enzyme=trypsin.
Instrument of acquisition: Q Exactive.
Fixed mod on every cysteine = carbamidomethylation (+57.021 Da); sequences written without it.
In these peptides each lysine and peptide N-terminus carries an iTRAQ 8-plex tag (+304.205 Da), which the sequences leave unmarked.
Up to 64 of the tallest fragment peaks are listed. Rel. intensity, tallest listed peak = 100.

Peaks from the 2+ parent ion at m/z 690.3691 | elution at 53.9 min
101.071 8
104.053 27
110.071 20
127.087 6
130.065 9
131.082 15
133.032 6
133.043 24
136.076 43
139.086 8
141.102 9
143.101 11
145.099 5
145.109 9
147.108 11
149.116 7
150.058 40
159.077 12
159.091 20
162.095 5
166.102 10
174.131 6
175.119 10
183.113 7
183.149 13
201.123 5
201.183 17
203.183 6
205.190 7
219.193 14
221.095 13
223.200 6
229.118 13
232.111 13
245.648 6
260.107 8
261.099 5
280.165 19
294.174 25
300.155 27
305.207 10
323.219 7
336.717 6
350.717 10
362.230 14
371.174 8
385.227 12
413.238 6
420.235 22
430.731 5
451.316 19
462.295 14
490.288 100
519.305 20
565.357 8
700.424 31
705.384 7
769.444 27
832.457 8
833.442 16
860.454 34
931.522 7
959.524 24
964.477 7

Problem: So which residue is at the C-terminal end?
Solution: Methionine (M)

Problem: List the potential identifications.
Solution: {"GQPLCVLSAM": "confident, 99%"}

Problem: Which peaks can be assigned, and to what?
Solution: 101.07 = Q immonium | 104.05 = M immonium | 133.04 = C(cam) immonium | 150.06 = y1 | 221.10 = y2 | 362.23 = b1 | 371.17 = internal-PLC | 462.30 = a2 | 490.29 = b2 | 700.42 = b4 | 832.46 = a5 | 860.45 = b5 | 931.52 = a6 | 959.52 = b6

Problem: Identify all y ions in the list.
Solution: y1 and y2.

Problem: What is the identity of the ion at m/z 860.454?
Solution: Assignment for m/z 860.454: b5, i.e. the first 5 residues (GQPLC), charge 1+.

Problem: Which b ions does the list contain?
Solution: b1, b2, b4, b5 and b6.

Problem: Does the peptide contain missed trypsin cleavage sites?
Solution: None.